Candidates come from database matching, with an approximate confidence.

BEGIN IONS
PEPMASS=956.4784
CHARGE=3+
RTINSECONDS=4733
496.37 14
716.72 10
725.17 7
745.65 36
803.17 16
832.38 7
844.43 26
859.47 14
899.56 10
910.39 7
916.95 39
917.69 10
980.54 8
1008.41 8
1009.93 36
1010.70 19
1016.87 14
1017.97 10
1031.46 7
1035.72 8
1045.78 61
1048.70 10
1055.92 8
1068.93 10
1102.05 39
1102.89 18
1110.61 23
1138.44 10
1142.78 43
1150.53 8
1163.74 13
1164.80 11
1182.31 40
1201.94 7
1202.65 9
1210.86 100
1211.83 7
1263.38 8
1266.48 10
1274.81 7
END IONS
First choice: DGFQGC[+57.0215]LASVDLN[+0.9840]GRLPDLINDALHR - high, 95%
Mods: carbamidomethylation on C6 and deamidation on N13; Molecular formula: C122H195N37O41S; Precursor mass error: +3.5 ppm; Matched intensity: 64%; Cleavages seen: 14 of 25; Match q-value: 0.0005; Observed mass: 2866.413 Da; Order not fixed by the main ion series: D1-G2, S9-V10, G14-L16, P17-I20, N21-D22, A23-R26
Identified fragments: {"496.37": "y4", "725.17": "y6", "745.65": "y13(2+)", "803.17": "y14(2+)", "832.38": "b8-NH3", "859.47": "y15(2+)", "899.56": "y24(3+)", "916.95": "y16(2+)", "1009.93": "y18(2+)", "1045.78": "y19(2+)", "1048.70": "y9-H2O", "1102.05": "y20(2+)", "1150.53": "b11", "1163.74": "y10", "1164.80": "y10 M+1", "1182.31": "y21(2+)", "1210.86": "y22(2+)", "1263.38": "b12", "1274.81": "y23(2+)"}

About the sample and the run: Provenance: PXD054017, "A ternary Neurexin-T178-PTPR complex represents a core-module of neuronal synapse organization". The study's record names Mus musculus and Rattus norvegicus. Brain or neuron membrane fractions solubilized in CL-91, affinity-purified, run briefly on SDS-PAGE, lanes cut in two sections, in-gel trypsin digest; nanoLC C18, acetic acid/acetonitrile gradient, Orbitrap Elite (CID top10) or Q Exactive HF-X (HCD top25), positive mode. Conditions of this sample: material: brain membrane fraction; treatment: affinity purification with anti-NRX1-3; method: Orbitrap Elite, CID top10. enzyme=trypsin. Spectra were acquired by CID fragmentation. Fragment masses are of low resolution, good to about 0.5 m/z.